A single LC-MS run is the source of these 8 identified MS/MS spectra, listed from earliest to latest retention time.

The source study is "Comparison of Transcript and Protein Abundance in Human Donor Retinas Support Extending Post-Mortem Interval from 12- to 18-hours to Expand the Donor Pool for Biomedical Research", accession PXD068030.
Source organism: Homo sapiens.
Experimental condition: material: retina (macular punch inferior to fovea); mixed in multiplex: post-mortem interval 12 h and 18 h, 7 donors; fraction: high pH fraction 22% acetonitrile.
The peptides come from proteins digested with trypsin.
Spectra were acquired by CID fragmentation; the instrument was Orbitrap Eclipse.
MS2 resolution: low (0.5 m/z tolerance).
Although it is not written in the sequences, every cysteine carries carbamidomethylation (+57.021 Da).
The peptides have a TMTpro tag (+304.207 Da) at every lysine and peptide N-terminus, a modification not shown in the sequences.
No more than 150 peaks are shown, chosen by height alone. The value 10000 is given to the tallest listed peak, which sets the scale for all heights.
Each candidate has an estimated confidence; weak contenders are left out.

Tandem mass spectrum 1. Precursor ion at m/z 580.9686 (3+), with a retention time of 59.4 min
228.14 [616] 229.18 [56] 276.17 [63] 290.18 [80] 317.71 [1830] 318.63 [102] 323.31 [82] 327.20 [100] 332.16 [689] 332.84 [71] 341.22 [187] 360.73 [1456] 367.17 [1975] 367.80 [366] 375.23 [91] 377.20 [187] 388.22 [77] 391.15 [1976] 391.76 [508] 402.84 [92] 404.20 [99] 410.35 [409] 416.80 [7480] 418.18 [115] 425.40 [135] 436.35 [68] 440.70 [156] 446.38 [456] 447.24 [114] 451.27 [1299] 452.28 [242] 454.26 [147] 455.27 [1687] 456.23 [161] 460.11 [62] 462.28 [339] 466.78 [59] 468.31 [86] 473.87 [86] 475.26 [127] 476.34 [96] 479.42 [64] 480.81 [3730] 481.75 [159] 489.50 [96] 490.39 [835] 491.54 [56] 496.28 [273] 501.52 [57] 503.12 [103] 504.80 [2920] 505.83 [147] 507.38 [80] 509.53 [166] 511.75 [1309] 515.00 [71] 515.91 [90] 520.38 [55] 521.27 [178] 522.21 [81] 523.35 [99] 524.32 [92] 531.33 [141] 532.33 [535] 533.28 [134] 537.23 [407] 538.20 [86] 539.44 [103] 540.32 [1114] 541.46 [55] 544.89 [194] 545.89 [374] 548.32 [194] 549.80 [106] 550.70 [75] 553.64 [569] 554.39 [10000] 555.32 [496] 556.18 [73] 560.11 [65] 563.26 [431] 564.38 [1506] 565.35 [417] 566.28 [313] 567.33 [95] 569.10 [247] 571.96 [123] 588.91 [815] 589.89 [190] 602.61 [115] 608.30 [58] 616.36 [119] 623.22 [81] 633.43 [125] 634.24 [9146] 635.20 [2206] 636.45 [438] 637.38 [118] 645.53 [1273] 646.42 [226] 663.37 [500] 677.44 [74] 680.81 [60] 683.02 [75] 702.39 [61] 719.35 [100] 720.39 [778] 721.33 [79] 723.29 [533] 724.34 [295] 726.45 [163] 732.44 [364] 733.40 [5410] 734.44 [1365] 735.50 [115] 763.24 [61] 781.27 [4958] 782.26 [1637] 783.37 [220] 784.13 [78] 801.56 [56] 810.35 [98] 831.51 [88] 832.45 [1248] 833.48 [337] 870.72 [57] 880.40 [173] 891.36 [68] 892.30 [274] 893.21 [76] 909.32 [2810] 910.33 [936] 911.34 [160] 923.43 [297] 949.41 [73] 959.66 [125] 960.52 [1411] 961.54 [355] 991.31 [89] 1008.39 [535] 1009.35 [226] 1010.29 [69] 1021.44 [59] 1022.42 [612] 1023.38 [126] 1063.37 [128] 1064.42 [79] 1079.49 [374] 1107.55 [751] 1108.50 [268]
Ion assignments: 317.71 y5(2+) or b3(2+) | 367.17 b4(2+) | 391.15 y6(2+) | 416.80 b5(2+) | 455.27 y7(2+) | 480.81 b6(2+) | 504.80 y8(2+) | 537.23 y4 | 538.20 y4 isotope | 554.39 y9(2+) or b7(2+) | 634.24 y5 | 635.20 y5 isotope | 733.40 b4 | 734.44 b4 isotope | 781.27 y6 | 782.26 y6 isotope | 832.45 b5 | 833.48 b5 isotope | 892.30 y7-NH3 | 893.21 y7-NH3 isotope | 909.32 y7 | 910.33 y7 isotope | 960.52 b6 | 961.54 b6 isotope | 1008.39 y8 | 1009.35 y8 isotope
Suggested sequence: SEIVVQFPCSDR (0.99)
Matched intensity: 67%; Cleavages seen: 5 of 11; Neutral mass: 1739.884 Da

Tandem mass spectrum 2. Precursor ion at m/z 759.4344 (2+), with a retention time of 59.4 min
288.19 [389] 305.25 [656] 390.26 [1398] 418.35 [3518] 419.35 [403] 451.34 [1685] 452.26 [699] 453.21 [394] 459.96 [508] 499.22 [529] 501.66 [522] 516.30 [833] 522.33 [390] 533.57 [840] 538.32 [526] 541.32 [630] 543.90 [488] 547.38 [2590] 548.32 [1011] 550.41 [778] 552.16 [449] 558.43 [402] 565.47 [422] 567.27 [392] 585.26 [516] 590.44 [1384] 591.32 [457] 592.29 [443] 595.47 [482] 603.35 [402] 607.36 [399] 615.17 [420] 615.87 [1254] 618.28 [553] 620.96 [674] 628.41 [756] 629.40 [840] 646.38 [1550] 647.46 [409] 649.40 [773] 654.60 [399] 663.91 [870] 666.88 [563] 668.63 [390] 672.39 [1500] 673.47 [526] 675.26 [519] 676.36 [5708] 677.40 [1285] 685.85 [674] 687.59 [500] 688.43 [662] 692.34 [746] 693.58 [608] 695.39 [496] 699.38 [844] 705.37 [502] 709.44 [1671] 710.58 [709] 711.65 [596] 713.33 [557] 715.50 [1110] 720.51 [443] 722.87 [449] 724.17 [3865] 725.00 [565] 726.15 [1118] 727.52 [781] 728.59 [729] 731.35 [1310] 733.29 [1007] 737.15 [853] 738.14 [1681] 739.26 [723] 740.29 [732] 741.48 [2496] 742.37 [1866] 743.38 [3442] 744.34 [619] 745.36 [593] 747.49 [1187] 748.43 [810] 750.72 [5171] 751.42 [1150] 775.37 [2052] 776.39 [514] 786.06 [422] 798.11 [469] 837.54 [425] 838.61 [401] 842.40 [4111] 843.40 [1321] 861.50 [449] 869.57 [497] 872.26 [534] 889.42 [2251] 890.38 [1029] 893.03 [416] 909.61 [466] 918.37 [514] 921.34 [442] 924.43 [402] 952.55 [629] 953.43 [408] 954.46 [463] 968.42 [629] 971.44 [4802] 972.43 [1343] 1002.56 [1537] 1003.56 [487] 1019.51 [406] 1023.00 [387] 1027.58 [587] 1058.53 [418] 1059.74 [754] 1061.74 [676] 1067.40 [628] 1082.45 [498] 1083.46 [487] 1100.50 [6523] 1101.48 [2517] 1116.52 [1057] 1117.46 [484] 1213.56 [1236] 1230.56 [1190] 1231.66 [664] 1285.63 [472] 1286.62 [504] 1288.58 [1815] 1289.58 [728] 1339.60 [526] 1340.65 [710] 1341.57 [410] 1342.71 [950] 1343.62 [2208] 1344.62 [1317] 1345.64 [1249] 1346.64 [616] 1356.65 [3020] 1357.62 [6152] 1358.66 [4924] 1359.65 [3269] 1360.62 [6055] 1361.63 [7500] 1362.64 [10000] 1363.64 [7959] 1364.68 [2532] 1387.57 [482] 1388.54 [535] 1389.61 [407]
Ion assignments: 288.19 y2 | 390.26 a1 | 418.35 b1 | 419.35 b1 isotope | 499.22 y4-NH3 | 516.30 y4 | 547.38 b2 | 548.32 b2 isotope | 629.40 y5 | 676.36 b3 | 677.40 b3 isotope | 743.38 y6 | 744.34 y6 isotope | 747.49 a4 | 750.72 precursor-H2O(2+) | 775.37 b4 | 776.39 b4 isotope | 842.40 y7 | 843.40 y7 isotope | 889.42 b5 | 890.38 b5 isotope | 954.46 y8-NH3 | 971.44 y8 | 972.43 y8 isotope | 1002.56 b6 | 1003.56 b6 isotope | 1082.45 y9-H2O | 1100.50 y9 | 1101.48 y9 isotope | 1116.52 b7 | 1117.46 b7 isotope | 1213.56 b8-NH3 | 1230.56 b8 | 1231.66 b8 isotope | 1343.62 b9 | 1344.62 b9 isotope
Suggested sequence: LEEVNLNNIR (0.99)
Matched intensity: 34%; Cleavages seen: 9 of 9; Neutral mass: 1516.854 Da

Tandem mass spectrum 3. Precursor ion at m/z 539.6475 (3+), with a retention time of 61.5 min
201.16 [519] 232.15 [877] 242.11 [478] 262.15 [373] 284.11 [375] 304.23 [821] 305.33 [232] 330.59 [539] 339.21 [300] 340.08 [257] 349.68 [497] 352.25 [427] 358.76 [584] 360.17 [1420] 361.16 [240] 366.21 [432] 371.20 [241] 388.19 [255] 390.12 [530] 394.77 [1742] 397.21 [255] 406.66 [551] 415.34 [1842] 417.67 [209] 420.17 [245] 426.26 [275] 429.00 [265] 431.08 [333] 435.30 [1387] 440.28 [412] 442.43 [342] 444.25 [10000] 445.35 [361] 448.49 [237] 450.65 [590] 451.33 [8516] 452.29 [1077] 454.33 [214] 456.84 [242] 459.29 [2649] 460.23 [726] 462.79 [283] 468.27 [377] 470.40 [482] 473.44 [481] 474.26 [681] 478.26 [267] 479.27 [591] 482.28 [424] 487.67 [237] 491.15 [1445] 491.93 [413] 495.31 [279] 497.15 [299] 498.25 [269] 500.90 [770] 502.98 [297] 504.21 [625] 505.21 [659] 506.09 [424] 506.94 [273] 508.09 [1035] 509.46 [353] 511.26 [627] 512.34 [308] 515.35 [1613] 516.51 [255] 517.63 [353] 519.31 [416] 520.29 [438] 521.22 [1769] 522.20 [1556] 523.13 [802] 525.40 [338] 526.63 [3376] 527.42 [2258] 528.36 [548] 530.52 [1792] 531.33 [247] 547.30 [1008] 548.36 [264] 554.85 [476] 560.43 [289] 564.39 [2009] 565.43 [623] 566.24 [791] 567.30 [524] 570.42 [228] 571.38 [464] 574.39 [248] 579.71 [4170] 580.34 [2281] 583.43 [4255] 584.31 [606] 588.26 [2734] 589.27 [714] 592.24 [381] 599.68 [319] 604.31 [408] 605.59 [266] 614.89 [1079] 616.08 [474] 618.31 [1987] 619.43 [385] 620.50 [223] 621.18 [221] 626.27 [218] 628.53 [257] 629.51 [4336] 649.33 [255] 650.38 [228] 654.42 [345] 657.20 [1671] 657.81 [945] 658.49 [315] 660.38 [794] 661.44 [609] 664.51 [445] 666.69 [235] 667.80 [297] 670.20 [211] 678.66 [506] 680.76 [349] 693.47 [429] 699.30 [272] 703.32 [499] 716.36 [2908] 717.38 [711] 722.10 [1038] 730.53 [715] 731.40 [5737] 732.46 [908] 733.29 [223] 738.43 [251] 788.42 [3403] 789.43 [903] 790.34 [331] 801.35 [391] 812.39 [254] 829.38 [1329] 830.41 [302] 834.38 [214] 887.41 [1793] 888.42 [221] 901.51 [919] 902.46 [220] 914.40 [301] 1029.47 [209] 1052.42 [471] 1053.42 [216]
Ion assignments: 232.15 y2 | 360.17 y3 | 361.16 y3 isotope | 415.34 y7(2+) | 451.33 b5(2+) | 459.29 y4 | 460.23 y4 isotope | 515.35 b6(2+) | 547.30 b2 | 548.36 b2 isotope | 579.71 b7(2+) | 588.26 y5 | 589.27 y5 isotope | 629.51 b8(2+) | 660.38 b3 | 716.36 y6 | 717.38 y6 isotope | 722.10 b10(2+) | 788.42 b4 | 789.43 b4 isotope | 829.38 y7 | 830.41 y7 isotope | 901.51 b5 | 902.46 b5 isotope
Suggested sequence: LELQLQEVQGR (0.99)
Matched intensity: 33%; Cleavages seen: 9 of 10; Neutral mass: 1615.921 Da

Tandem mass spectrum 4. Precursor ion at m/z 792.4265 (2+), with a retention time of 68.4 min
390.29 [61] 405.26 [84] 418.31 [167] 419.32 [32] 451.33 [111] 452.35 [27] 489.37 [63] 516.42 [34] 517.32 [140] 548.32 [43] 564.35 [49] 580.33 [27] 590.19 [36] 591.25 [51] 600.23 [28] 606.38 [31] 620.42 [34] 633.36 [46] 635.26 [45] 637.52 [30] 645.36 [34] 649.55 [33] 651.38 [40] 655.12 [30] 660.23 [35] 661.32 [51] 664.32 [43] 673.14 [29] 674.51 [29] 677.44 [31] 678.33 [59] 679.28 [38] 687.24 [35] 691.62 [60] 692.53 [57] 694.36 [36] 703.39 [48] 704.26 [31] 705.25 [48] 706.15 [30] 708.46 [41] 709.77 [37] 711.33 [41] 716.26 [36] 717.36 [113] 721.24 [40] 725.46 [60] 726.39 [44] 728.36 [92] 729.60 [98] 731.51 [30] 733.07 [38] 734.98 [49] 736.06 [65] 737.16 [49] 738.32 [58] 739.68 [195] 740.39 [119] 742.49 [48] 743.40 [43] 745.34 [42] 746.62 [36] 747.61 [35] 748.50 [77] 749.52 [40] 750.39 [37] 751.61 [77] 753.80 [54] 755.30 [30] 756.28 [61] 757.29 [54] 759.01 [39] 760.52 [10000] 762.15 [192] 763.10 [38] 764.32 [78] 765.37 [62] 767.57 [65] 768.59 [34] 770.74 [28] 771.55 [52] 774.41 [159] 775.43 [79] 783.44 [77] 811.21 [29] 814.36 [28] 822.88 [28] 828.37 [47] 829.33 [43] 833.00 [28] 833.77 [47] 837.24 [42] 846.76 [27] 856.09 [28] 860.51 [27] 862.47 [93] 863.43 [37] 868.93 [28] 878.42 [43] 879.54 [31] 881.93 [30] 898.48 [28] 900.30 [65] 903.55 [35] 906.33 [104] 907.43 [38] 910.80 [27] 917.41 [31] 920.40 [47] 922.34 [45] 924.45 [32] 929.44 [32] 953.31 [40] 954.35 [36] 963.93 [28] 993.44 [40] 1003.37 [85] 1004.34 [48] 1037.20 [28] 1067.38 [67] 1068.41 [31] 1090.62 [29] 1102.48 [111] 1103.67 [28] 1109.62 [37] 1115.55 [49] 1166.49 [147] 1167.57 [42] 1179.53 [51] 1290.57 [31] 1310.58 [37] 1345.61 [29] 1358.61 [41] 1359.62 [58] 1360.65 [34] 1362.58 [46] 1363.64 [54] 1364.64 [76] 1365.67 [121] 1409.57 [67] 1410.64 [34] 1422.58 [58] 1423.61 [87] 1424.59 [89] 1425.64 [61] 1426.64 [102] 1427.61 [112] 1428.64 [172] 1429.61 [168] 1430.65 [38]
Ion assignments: nothing assigned
Suggested sequence: LVM[+15.9949]ELSGEMVR (0.85); or something unlisted (0.15)
Matched intensity: 0%; Cleavages seen: 0 of 10; Neutral mass: 1582.838 Da

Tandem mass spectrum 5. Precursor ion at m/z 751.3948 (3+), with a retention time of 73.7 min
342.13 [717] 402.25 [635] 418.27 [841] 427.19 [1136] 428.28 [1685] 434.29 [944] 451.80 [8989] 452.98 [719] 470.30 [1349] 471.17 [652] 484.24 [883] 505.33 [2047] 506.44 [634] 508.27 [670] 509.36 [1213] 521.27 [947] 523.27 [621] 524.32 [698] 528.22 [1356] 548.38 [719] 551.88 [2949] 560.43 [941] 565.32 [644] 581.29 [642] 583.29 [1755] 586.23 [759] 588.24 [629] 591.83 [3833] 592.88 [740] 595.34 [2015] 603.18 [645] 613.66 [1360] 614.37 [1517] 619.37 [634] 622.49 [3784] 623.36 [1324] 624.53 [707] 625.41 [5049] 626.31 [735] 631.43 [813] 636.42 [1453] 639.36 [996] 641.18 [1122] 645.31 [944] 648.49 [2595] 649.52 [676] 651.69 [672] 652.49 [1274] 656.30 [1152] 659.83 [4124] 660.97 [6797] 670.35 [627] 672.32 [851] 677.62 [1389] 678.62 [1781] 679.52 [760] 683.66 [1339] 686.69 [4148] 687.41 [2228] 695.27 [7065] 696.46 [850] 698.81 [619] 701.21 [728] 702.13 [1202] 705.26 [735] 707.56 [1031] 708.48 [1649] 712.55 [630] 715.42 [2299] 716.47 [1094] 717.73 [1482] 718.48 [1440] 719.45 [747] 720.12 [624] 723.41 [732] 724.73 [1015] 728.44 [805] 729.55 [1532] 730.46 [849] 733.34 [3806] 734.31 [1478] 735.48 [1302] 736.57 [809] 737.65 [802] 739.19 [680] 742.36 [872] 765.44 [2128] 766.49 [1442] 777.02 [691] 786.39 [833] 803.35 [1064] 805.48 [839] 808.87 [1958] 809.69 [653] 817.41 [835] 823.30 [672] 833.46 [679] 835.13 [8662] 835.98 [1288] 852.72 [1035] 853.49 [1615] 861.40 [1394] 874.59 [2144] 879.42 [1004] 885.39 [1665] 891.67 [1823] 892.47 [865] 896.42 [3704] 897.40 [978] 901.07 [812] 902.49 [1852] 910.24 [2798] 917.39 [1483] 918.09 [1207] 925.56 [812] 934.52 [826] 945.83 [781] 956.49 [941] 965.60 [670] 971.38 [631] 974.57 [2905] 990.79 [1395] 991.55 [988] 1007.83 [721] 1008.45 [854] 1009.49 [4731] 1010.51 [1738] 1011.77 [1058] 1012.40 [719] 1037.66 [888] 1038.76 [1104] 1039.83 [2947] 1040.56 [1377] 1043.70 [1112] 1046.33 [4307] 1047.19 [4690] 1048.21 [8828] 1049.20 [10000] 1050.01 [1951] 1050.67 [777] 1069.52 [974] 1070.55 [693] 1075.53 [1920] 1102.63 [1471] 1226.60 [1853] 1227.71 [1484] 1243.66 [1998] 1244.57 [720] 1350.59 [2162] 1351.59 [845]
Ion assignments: 402.25 y6(2+) | 428.28 y3 | 434.29 b1 | 451.80 y7(2+) | 505.33 b2 | 506.44 b2 isotope | 509.36 y8(2+) | 622.49 y10(2+) | 656.30 y5 | 765.44 b4 | 803.35 y6 | 874.59 y14(2+) | 896.42 b5 | 897.40 b5 isotope | 902.49 y7 | 910.24 y15(2+) | 1009.49 b6 | 1010.51 b6 isotope | 1039.83 b15(2+) | 1243.66 y10 | 1244.57 y10 isotope | 1350.59 b9 | 1351.59 b9 isotope
Suggested sequence: EAPYMLPEDVFVERPR (0.99)
Matched intensity: 20%; Cleavages seen: 11 of 15; Neutral mass: 2251.163 Da

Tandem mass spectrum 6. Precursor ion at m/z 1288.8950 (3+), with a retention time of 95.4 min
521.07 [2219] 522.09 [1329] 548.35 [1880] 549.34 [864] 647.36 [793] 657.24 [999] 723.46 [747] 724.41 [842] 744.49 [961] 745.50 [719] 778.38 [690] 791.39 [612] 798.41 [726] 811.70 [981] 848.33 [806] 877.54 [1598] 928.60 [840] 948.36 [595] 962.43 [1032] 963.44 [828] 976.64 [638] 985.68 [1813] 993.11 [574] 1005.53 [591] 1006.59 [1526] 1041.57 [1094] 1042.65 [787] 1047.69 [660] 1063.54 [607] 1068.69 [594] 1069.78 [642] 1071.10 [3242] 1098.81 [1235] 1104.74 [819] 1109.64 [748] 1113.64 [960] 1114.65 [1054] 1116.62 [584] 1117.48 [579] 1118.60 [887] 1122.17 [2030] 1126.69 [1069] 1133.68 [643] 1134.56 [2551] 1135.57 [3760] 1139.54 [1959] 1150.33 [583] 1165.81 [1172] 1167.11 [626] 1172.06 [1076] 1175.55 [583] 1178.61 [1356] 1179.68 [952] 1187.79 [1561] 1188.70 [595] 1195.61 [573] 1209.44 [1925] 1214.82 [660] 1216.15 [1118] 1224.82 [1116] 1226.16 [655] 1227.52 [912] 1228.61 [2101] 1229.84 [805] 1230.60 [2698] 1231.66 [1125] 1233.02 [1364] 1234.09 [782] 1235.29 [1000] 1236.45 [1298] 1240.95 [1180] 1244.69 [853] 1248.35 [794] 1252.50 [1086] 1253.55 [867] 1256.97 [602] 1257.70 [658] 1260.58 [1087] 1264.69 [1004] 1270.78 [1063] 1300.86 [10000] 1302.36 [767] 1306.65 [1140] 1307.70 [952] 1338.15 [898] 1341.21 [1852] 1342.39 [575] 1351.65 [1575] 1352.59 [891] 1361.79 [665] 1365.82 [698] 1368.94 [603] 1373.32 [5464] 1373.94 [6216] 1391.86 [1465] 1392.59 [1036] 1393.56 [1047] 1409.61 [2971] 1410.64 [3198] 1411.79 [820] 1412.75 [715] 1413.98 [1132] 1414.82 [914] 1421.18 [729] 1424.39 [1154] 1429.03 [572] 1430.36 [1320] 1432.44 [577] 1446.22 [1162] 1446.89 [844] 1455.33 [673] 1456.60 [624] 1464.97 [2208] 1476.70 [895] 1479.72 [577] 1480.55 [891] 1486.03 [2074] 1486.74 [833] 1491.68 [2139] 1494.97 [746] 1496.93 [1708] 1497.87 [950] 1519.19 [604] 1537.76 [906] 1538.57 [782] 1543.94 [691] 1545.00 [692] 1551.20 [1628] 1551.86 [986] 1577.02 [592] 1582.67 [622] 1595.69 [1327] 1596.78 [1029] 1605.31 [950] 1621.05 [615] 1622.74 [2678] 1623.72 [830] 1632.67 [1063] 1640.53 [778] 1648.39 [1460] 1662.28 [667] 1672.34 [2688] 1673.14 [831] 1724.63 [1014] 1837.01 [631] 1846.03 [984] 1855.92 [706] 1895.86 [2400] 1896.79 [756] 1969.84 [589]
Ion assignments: 647.36 b3 | 778.38 b4 | 791.39 y6 | 798.41 y14(2+) | 848.33 y7 | 877.54 b5 | 928.60 y16(2+) | 962.43 y8 | 985.68 y17(2+) | 1005.53 b15(2+) | 1006.59 b6 | 1063.54 b7 | 1071.10 b16(2+) | 1122.17 y19(2+) | 1126.69 b17-H2O(2+) | 1134.56 y10 | 1135.57 b17(2+) | 1178.61 b8 | 1179.68 b8 isotope | 1187.79 y20(2+) | 1228.61 b18(2+) | 1256.97 b19(2+) | 1306.65 b9 | 1307.70 b9 isotope | 1352.59 y12 | 1392.59 y13-NH3 or y24-H2O(2+) | 1409.61 y13 | 1410.64 y13 isotope | 1430.36 y25(2+) | 1491.68 b11 | 1537.76 b25(2+) | 1595.69 y14 | 1596.78 y14 isotope | 1622.74 b12 | 1623.72 b12 isotope | 1724.63 y15 | 1846.03 b30(2+) | 1895.86 b14 | 1896.79 b14 isotope | 1969.84 y17
Suggested sequence: NVEMVEGDQGQMCINMEWGAFGDNGCLDDIR (0.99)
Matched intensity: 31%; Cleavages seen: 20 of 30; Neutral mass: 3863.663 Da

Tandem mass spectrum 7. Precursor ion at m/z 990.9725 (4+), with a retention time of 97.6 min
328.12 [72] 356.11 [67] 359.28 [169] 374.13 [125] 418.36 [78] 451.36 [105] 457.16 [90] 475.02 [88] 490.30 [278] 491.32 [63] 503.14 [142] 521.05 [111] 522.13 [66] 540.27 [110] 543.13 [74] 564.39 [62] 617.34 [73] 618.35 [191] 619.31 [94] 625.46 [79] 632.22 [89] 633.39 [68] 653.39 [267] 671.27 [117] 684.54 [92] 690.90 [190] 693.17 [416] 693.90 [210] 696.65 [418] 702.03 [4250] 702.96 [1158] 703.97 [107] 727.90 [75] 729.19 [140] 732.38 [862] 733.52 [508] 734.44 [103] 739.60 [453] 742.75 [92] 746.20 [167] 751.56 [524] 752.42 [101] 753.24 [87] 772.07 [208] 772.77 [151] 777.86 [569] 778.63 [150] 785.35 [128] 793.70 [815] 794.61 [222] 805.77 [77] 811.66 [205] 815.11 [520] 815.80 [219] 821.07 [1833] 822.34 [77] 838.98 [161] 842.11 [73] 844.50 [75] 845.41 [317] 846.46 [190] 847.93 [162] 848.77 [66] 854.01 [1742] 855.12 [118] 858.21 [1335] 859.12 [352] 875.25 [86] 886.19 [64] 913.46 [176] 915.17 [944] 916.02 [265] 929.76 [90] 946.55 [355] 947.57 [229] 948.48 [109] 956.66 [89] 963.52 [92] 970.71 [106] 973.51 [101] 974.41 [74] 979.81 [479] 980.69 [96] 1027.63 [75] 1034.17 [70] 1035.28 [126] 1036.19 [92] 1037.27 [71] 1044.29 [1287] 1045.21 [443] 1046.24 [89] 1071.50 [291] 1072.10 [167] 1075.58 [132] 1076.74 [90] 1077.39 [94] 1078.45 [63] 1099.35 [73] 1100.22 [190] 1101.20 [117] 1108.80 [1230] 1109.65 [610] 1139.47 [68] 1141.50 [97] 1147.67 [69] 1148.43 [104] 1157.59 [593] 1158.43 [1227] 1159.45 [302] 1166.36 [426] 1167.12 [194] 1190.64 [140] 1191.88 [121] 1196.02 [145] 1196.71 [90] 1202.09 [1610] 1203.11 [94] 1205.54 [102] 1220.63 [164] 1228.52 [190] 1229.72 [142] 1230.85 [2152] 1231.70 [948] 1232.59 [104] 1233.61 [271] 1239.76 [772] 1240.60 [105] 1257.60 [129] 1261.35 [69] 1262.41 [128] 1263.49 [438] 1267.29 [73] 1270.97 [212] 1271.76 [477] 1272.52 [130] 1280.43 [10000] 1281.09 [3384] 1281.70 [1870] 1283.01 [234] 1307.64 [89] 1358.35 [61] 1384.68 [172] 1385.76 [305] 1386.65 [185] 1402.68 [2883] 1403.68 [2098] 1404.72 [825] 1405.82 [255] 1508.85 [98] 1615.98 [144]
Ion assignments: 490.30 y4 | 491.32 y4 isotope | 653.39 y11(2+) | 702.03 y12(2+) | 732.38 y6 | 733.52 y6 isotope | 751.56 y13(2+) | 793.70 b11(2+) | 815.80 y14(2+) | 845.41 y7 | 846.46 y7 isotope | 858.21 b12(2+) | 915.17 b13(2+) | 946.55 y8 | 947.57 y8 isotope | 1044.29 b15(2+) | 1108.80 b16(2+) | 1166.36 b17(2+) | 1230.85 b18(2+) | 1280.43 b19(2+) | 1402.68 y12 | 1403.68 y12 isotope
Suggested sequence: AFLQAILEHEEENEEEDEVPDDETLNQMIAR (0.99)
Matched intensity: 48%; Cleavages seen: 13 of 30; Neutral mass: 3959.861 Da

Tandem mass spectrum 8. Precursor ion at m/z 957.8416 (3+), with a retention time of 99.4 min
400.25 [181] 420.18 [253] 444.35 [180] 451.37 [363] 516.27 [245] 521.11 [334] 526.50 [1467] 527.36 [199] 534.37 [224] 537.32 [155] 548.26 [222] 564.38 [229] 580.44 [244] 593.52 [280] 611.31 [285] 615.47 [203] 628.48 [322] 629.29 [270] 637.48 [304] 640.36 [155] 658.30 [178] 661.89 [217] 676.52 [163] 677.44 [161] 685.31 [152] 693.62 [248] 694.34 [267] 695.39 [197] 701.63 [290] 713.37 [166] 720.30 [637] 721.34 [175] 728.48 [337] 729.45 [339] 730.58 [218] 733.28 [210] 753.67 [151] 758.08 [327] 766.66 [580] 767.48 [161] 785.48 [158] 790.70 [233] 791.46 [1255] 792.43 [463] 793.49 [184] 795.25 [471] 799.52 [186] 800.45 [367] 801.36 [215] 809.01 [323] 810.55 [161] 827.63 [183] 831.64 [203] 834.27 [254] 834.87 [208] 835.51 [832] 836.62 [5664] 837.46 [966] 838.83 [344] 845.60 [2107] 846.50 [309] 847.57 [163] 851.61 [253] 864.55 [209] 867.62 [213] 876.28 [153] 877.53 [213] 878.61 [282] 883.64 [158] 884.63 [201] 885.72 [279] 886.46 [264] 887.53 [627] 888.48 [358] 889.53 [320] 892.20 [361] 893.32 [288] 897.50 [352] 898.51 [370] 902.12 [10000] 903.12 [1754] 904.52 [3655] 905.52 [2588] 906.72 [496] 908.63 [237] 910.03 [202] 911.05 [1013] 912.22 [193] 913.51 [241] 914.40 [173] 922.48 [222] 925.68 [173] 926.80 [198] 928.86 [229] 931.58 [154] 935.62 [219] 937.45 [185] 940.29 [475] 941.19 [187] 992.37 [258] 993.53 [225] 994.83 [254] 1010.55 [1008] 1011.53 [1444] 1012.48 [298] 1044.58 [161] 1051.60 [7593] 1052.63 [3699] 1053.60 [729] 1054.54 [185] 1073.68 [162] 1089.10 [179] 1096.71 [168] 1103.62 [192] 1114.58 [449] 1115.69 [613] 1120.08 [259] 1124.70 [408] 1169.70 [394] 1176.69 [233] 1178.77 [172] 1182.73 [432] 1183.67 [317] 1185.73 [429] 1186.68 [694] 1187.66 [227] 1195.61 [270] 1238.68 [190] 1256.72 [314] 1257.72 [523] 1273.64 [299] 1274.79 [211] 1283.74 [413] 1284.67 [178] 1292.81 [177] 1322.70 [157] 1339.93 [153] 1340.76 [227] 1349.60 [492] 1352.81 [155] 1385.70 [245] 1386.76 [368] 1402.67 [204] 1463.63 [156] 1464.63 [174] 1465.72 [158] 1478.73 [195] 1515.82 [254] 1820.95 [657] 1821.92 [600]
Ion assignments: 516.27 y4 | 526.50 y9(2+) | 615.47 y5 | 728.48 y6 | 836.62 b13-H2O(2+) | 845.60 b13(2+) | 887.53 b5 | 888.48 b5 isotope | 902.12 b14-H2O(2+) | 911.05 b14(2+) | 1051.60 y9 | 1052.63 y9 isotope | 1182.73 y10 | 1183.67 y10 isotope | 1256.72 b9-NH3 | 1273.64 b9 | 1274.79 b9 isotope | 1340.76 y12 | 1402.67 b10 | 1820.95 b14 | 1821.92 b14 isotope
Suggested sequence: QLNNLADSIEEGTMPPELVEVIR (0.90)
Matched intensity: 45%; Cleavages seen: 9 of 22; Neutral mass: 2870.503 Da